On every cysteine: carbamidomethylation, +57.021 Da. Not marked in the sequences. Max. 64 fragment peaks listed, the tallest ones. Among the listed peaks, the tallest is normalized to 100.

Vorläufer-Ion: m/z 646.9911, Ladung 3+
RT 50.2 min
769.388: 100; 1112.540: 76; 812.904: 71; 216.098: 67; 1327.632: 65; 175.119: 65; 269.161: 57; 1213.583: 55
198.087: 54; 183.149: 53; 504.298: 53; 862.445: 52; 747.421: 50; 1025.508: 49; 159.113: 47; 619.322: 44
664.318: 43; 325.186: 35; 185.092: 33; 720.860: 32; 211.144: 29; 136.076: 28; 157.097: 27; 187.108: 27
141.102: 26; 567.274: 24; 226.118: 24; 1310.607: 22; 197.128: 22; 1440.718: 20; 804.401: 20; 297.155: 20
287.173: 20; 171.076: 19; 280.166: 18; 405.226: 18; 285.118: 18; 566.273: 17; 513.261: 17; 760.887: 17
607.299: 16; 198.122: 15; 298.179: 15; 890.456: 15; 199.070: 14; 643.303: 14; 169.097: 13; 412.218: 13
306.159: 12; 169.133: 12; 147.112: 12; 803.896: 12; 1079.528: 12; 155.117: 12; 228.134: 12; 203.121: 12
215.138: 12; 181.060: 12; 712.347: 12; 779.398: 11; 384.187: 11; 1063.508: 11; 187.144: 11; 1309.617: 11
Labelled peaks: 175.119 [y1], 306.159 [y2], 405.226 [y3], 203.121 [y3(2+)], 504.298 [y4], 619.322 [y5], 747.421 [y6], 862.445 [y7], 1025.508 [y8], 513.261 [y8(2+)], 1112.540 [y9], 1213.583 [y10], 607.299 [y10(2+)], 1327.632 [y11], 664.318 [y11(2+)], 1440.718 [y12], 720.860 [y12(2+)], 769.388 [y13(2+)], 812.904 [y14(2+)], 216.098 [b3], 1309.617 [y11-18], 1310.607 [y11-17], 712.347 [y12-17(2+)], 803.896 [y14-18(2+)], 804.401 [y14-17(2+)], 198.087 [b3-18], 297.155 [b4-18], 384.187 [b5-18], 157.097 [SP-28 internal], 159.113 [SV-28 internal], 169.097 [SV-18 internal], 183.149 [PL-28 internal], 185.092 [SP internal], 187.108 [SV internal], 211.144 [PL internal], 228.134 [LN internal], 325.186 [PLN internal], 412.218 [SPLN internal], 136.076 [Imm-Y]
Proposed peptides:
1. AGSVSPLNTSYDKDVVMR	99%
PTMs: none; Chemical formula: C82H135N23O29S; Theoretical neutral mass: 1937.9517 Da; Precursor error: -0.1 ppm; Intensity explained: 76%; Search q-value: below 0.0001; Organism: Dreissena polymorpha; Precursor neutral mass: 1937.951 Da

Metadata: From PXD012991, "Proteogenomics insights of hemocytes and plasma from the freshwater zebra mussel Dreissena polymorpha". Biological source: Dreissena polymorpha. Peptides were produced with trypsin as the protease. The instrument in this experiment was Q Exactive.